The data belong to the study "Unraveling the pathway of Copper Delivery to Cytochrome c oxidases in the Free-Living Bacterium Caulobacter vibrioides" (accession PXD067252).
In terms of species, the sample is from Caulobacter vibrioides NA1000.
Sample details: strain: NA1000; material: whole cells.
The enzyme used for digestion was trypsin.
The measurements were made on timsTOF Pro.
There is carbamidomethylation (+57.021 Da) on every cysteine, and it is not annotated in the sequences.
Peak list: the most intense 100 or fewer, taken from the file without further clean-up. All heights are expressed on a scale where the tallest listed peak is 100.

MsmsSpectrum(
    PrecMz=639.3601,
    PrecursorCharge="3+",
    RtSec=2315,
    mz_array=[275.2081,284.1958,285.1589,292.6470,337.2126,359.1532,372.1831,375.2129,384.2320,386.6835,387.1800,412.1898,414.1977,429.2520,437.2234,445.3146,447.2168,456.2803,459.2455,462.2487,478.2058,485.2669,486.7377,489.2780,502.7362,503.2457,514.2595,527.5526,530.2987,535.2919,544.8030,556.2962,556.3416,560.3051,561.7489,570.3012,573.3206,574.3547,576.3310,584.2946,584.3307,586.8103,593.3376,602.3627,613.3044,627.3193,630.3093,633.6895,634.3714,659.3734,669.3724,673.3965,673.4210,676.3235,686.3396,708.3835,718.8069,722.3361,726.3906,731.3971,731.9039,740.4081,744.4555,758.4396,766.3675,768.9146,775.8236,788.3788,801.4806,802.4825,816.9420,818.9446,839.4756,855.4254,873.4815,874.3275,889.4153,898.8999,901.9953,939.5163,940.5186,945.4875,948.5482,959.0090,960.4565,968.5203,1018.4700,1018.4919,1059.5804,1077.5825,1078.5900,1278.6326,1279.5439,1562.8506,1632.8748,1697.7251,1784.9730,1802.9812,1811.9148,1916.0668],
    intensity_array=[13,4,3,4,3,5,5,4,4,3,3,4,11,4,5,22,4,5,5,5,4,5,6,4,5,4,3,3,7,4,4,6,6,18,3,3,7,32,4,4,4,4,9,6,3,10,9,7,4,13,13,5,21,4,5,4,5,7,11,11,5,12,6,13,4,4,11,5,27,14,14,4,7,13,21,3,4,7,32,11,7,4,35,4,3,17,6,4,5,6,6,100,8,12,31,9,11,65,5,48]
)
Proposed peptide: LGIATHFVEFGAVEGLKK
ID confidence: confident, 99%
Chemical formula: C90H142N22O24; Monoisotopic mass: 1915.0567 Da; Explained intensity: 49%; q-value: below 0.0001; Protein: 3-hydroxyisobutyryl-CoA hydrolase (CCNA_01414, A0A0H3C7V7); Protein positions: 179-196; Stretches of unproven order: A4-T5, G15-L16
Annotated peaks:
* 275.2081 = y2
* 284.1958 = b3
* 337.2126 = y6^2+
* 445.3146 = y4
* 456.2803 = b5
* 530.2987 = y10-H2O^2+
* 556.3416 = y5-H2O
* 574.3547 = y5
* 586.8103 = b11^2+
* 593.3376 = b6
* 633.6895 = prec-NH3^3+
* 673.4210 = y6
* 740.4081 = b7
* 744.4555 = y7
* 801.4806 = y8
* 802.4825 = y8 isotope
* 816.9420 = y15^2+
* 839.4756 = b8
* 873.4815 = y16^2+
* 901.9953 = y17^2+
* 940.5186 = a9
* 948.5482 = y9
* 968.5203 = b9
* 1059.5804 = y10-H2O
* 1077.5825 = y10
* 1078.5900 = y10 isotope
* 1632.8748 = y15
* 1784.9730 = y17-H2O
* 1802.9812 = y17
* 1916.0668 = prec